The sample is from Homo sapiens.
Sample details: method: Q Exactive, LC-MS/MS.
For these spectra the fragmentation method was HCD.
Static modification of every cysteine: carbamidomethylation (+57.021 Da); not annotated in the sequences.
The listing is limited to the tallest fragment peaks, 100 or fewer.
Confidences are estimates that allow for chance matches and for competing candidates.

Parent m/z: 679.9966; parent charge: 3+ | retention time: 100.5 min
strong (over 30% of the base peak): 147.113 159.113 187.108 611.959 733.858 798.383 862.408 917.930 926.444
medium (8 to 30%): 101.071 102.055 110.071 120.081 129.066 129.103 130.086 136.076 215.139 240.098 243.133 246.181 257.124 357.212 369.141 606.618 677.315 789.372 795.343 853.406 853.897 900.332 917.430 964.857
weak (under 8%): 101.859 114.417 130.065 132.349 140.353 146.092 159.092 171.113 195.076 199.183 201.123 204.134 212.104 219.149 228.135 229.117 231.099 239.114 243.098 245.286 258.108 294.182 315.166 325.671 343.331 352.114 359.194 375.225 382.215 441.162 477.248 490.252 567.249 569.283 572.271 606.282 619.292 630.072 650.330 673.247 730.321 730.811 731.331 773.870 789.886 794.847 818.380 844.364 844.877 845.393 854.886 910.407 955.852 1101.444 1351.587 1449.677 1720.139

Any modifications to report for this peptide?
The answer is no.

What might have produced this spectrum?
SVQQELESYRAQEDEVK, almost certain

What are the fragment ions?
y1 +K at 147.113; y2 +V at 246.181; y3 +E at 375.225; y4 +D at 490.252; y5 +E at 619.292; y7 +AQ at 818.380; y9^2 +YR at 569.283; y11^2 +ES at 677.315; y12^2 +L at 733.858; y13^2 +E at 798.383; y14^2 +Q at 862.408; y15^2 +Q at 926.444; b2 +SV at 187.108; b3 +Q at 315.166; b5 +QE at 572.271; y1-H2O at 129.103; y1-NH3 at 130.086; y3-H2O at 357.212; y6-NH3 at 730.321; y12-NH3 at 1449.677; y13-H2O^2 at 789.372; y14-H2O^2 at 853.406; y14-NH3^2 at 853.897; y15-H2O^2 at 917.430; y15-NH3^2 at 917.930; a2 at 159.113; EV-CO internal at 201.123; EL-CO internal at 215.139; VQ internal at 228.135; EV internal at 229.117; QE-H2O internal at 240.098; EL internal at 243.133; QQ internal at 257.124; QE internal at 258.108; Imm-Q at 101.071; Imm-E at 102.055; Imm-Y at 136.076